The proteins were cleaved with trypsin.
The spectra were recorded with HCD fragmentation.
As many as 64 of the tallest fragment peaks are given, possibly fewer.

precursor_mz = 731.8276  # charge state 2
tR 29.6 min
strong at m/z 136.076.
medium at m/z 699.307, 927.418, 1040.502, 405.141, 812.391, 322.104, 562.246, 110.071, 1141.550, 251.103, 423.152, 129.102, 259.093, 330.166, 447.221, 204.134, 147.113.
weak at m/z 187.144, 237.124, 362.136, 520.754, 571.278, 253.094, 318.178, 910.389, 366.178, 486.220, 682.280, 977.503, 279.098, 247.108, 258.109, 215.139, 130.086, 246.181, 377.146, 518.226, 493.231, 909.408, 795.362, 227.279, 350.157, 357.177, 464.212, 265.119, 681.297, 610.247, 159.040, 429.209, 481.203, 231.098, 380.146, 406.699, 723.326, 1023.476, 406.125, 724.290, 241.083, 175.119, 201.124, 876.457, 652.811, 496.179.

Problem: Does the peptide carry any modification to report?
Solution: The answer is yes: carbamylation on the N-terminus.

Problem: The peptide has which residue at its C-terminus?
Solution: Lysine, symbol K.

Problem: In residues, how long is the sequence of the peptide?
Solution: The peptide has 12 residues.

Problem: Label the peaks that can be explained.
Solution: 147.113 [y1 +K]; 204.134 [y2 +G]; 318.178 [y3 +N]; 447.221 [y4 +E]; 562.246 [y5 +D]; 699.307 [y6 +H]; 350.157 [y6++]; 812.391 [y7 +I]; 406.699 [y7++]; 927.418 [y8 +D]; 464.212 [y8++]; 1040.502 [y9 +L]; 520.754 [y9++]; 1141.550 [y10 +T]; 571.278 [y10++]; 652.811 [y11++ +Y]; 159.040 [b1 +(carb)-D]; 322.104 [b2 +Y]; 423.152 [b3 +T]; 129.102 [y1-H2O]; 130.086 [y1-NH3]; 429.209 [y4-H2O]; 681.297 [y6-H2O]; 682.280 [y6-NH3]; 795.362 [y7-NH3]; 909.408 [y8-H2O]; 910.389 [y8-NH3]; 1023.476 [y9-NH3]; 405.141 [b3-H2O]; 518.226 [b4-H2O]; 187.144 [internal-TL-CO]; 215.139 [internal-TL]; 237.124 [internal-YT-CO]; 247.108 [internal-YT-H2O]; 253.094 [internal-HD]; 265.119 [internal-YT]; 330.166 [internal-TLD]; 366.178 [internal-DIH]; 481.203 [internal-DIHD]; 493.231 [internal-YTLD]; 496.179 [internal-HDEN]; 110.071 [imm(H)]; 136.076 [imm(Y)]

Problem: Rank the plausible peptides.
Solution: (carb)-DYTLDIHDENGK [0.90]